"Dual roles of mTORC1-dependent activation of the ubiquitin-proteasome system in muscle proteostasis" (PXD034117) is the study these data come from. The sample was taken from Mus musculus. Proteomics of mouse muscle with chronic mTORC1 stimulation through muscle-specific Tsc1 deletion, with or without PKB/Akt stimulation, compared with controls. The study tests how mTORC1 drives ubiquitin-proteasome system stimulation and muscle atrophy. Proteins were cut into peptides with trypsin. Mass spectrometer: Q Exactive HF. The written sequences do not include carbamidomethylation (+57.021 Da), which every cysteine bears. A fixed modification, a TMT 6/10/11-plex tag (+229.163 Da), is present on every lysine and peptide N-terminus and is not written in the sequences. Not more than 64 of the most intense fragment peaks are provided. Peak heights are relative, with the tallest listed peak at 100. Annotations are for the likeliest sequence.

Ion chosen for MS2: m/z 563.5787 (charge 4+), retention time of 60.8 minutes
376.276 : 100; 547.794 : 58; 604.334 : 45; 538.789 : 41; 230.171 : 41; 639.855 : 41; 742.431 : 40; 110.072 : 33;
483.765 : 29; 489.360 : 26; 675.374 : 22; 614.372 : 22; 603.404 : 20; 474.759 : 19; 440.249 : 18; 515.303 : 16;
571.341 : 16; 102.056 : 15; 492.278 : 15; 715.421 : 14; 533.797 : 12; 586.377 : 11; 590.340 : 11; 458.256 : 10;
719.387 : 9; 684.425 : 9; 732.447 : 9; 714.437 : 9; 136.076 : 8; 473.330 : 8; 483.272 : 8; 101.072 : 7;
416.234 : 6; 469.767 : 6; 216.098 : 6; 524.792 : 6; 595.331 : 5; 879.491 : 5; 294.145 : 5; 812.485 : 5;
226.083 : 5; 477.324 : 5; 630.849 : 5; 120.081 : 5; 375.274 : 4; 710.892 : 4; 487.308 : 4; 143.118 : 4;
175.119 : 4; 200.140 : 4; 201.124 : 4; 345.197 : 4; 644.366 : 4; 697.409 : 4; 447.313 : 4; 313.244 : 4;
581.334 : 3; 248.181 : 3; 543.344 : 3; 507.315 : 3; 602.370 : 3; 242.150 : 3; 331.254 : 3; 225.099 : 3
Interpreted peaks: y1 +K at 376.276, y2 +L at 489.360, y3 +N at 603.404, y4 +E at 732.447, b1 +D at 345.197, b2 +A at 416.234, b3 +V at 515.303, b4 +V at 614.372, b5 +Q at 742.431, b6 +H at 879.491, b6^2+ at 440.249, b7^2+ +S at 483.765, b8^2+ +Q at 547.794, b9^2+ +L at 604.334, b10^2+ +A at 639.855, b11^2+ +A at 675.374, b12^2+ +A at 710.892, y3-NH3 at 586.377, y4-H2O at 714.437, y4-NH3 at 715.421, b7-H2O^2+ at 474.759, b8-H2O^2+ at 538.789, b9-H2O^2+ at 595.331, b10-H2O^2+ at 630.849, a3 at 487.308, internal-SQ at 216.098, internal-HS at 225.099, internal-QL at 242.150, Q immonium at 101.072, E immonium at 102.056, H immonium at 110.072, whole tag at 230.171
Ranking:
1. DAVVQHSQLAAAVENLK: 0.99
Elemental formula: C93[13C]8H169N25[15N]2O30
Theoretical neutral mass: 2250.2738 Da
Precursor error: +5.3 ppm
Bonds covered: 16 of 16
Order taken from the database: none